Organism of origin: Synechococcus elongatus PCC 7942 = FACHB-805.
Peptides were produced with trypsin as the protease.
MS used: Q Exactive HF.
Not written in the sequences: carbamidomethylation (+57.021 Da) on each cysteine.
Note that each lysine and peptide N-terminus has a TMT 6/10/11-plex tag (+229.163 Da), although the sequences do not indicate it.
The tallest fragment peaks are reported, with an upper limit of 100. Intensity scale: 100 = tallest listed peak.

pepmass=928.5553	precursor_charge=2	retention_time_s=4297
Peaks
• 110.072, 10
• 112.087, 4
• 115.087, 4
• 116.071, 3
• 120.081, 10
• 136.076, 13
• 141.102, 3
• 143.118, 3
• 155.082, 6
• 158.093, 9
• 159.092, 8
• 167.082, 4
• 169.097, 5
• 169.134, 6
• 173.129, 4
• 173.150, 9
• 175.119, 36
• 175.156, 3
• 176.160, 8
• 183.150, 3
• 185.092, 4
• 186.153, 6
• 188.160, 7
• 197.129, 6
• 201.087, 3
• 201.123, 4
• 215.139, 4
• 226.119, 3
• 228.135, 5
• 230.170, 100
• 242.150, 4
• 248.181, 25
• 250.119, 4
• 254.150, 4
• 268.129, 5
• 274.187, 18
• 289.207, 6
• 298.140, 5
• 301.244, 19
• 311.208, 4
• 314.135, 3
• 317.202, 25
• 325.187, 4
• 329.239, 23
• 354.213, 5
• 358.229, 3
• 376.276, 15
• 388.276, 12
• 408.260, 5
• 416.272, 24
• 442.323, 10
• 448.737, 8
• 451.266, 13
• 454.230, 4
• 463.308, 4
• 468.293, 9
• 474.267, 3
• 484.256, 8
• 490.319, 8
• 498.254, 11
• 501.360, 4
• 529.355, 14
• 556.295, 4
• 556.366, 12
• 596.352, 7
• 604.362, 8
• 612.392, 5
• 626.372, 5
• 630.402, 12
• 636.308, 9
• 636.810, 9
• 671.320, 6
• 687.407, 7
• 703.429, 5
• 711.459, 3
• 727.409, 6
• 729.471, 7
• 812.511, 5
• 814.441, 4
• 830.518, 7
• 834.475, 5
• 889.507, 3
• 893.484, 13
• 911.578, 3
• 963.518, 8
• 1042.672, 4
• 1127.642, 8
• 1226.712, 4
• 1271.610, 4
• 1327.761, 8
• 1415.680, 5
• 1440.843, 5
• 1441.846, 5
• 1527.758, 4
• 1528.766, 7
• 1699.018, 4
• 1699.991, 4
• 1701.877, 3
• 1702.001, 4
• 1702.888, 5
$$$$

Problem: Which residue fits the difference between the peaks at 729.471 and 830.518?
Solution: A residue mass of 101.048, that of threonine (T), matches the observed gap of 101.047.

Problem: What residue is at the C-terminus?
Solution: The residue is arginine (R).

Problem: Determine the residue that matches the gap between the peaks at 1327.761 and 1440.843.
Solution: The gap is 113.082, which matches leucine or isoleucine (L/I), residue mass 113.084.

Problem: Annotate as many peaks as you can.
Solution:
y1 +R 175.119
y2 +V 274.187
y4 +AE 474.267
y7 +PGV 727.409
y8 +S 814.441
y11 +TVL 1127.642
y12 +V 1226.712
y13 +T 1327.761
y14 +I 1440.843
b1 +S 317.202
b2 +V 416.272
b3 +I 529.355
b4 +T 630.402
b5 +V 729.471
b6 +T 830.518
b8 +VL 1042.672
y1-NH3 158.093
b4-H2O 612.392
b5-H2O 711.459
b6-H2O 812.511
b7-H2O 911.578
a1 289.207
a2 388.276
a3 501.360
internal-GVA 228.135
internal-PGV 254.150
internal-PGVA 325.187
internal-PGVAE 454.230
imm(R-NH3) 112.087
whole tag 230.170
y14 M+1 1441.846

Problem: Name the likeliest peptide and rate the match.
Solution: SVITVTVLSPGVAEVR
Probability correct: 99%
Next best: none

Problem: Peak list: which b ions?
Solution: b1, b2, b3, b4, b5, b6 and b8.

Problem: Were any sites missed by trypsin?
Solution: Zero missed sites.